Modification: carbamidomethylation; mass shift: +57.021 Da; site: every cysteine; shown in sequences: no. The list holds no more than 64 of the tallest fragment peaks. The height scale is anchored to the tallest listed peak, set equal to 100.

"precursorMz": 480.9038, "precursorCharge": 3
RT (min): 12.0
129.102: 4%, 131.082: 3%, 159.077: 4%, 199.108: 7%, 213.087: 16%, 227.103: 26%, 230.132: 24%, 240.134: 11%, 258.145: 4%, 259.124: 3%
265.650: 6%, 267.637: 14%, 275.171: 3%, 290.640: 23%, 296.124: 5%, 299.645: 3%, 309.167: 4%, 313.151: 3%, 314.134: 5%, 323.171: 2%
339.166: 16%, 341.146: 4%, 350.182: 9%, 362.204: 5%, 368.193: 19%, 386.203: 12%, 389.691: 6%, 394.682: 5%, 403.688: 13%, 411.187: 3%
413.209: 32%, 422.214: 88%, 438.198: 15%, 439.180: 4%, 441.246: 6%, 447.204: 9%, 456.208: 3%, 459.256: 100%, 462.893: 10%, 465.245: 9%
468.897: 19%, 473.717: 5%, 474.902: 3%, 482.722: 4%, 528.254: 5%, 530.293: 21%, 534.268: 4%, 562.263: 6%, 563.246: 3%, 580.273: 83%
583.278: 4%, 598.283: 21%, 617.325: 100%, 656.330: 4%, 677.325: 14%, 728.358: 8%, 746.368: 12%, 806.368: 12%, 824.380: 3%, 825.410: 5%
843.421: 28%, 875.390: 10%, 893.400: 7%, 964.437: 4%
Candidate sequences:
* EKQPDPESAPSQK (prob. 0.99)
Formula: C60H97N17O24; Monoisotopic mass: 1439.6892 Da; Bonds covered: 10 of 12; Observed mass: 1439.690 Da; Order not fixed by the main ion series: P4-D5, Q12-K13
Assignments:
129.102: 4% [y1-H2O+], 131.082: 3% [int. SA-CO], 159.077: 4% [int. SA], 199.108: 7% [int. PE-CO], 213.087: 16% [int. PD], 227.103: 26% [int. PE], 230.132: 24% [y4++], 240.134: 11% [b2-H2O+], 258.145: 4% [b2+], 259.124: 3% [unassigned]
265.650: 6% [y5++], 267.637: 14% [unassigned], 275.171: 3% [y2+], 290.640: 23% [b5-H2O++], 296.124: 5% [int. PES-H2O], 299.645: 3% [b5++], 309.167: 4% [y6++], 313.151: 3% [int. PSQ], 314.134: 5% [int. PES], 323.171: 2% [unassigned]
339.166: 16% [b6-H2O++], 341.146: 4% [int. QPD], 350.182: 9% [unassigned], 362.204: 5% [y3+], 368.193: 19% [b3-H2O+], 386.203: 12% [b3+], 389.691: 6% [unassigned], 394.682: 5% [unassigned], 403.688: 13% [b7-H2O++], 411.187: 3% [unassigned]
413.209: 32% [y8-H2O++], 422.214: 88% [y8++], 438.198: 15% [int. QPDP], 439.180: 4% [int. PDPE], 441.246: 6% [y4-H2O+], 447.204: 9% [b8-H2O++], 456.208: 3% [b8++], 459.256: 100% [y4+], 462.893: 10% [unassigned], 465.245: 9% [b4-H2O+]
468.897: 19% [unassigned], 473.717: 5% [unassigned], 474.902: 3% [p-H2O+++], 482.722: 4% [b9-H2O++], 528.254: 5% [y10++], 530.293: 21% [y5+], 534.268: 4% [unassigned], 562.263: 6% [unassigned], 563.246: 3% [unassigned], 580.273: 83% [b5-H2O+]
583.278: 4% [y11-H2O++], 598.283: 21% [b5+], 617.325: 100% [y6+], 656.330: 4% [y12++], 677.325: 14% [b6-H2O+], 728.358: 8% [y7-H2O+], 746.368: 12% [y7+], 806.368: 12% [b7-H2O+], 824.380: 3% [b7+], 825.410: 5% [y8-H2O+]
843.421: 28% [y8+], 875.390: 10% [unassigned], 893.400: 7% [b8-H2O+], 964.437: 4% [b9-H2O+]

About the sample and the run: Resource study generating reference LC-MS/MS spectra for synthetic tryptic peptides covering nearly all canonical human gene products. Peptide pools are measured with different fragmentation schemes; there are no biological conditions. Experimental condition: run type: standard. The method of fragmentation was HCD. Material: synthetic peptides.